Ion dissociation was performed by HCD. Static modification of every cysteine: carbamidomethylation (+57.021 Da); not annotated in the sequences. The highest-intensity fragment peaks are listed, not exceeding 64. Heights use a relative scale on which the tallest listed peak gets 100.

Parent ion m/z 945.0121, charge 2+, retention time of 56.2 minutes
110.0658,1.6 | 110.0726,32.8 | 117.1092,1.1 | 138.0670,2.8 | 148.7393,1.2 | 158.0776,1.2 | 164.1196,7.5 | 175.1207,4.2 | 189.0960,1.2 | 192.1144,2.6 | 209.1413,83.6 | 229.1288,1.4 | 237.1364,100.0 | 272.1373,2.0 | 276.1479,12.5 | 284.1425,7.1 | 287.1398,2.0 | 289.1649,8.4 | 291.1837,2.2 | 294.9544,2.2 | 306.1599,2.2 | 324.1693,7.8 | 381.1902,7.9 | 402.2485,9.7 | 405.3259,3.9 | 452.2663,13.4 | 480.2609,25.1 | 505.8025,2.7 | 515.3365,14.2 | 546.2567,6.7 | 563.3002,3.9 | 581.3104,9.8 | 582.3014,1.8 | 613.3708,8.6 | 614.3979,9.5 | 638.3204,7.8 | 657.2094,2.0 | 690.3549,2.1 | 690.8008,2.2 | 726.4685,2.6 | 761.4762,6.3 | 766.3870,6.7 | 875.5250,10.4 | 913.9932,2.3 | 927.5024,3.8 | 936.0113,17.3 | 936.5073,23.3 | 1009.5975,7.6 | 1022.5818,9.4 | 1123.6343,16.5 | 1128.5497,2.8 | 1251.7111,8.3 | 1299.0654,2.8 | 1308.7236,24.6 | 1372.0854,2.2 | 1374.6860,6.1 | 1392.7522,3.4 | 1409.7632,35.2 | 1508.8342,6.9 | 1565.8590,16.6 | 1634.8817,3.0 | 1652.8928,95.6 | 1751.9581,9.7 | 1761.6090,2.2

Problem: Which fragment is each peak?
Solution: 175.1207: y1, 289.1649: y2, 402.2485: y3, 515.3365: y4, 614.3979: y5, 761.4762: y6, 875.5250: y7, 1022.5818: y8, 1123.6343: y9, 1251.7111: y10, 1308.7236: y11, 1409.7632: y12, 1508.8342: y13, 1565.8590: y14, 1652.8928: y15, 1751.9581: y16, 237.1364: b2, 324.1693: b3, 381.1902: b4, 480.2609: b5, 581.3104: b6, 638.3204: b7, 766.3870: b8, 1128.5497: b11, 1374.6860: b13, 272.1373: y2-17, 1392.7522: y12-17, 1634.8817: y15-18, 306.1599: b3-18, 563.3002: b6-18, 209.1413: a2, 452.2663: a5, 936.0113: p-18^2, 936.5073: p-17^2, 287.1398: internal TGQ, 110.0726: Imm-H

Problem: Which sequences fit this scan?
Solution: HVSGVTGQTFNFVLINR (confidence 0.99)

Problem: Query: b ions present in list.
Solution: b2, b3, b4, b5, b6, b7, b8, b11 and b13.

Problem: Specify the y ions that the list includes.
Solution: y1, y2, y3, y4, y5, y6, y7, y8, y9, y10, y11, y12, y13, y14, y15 and y16.

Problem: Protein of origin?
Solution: DNA oxidative demethylase ALKBH2 (ALKBH2, Q6NS38), residues 144 to 160.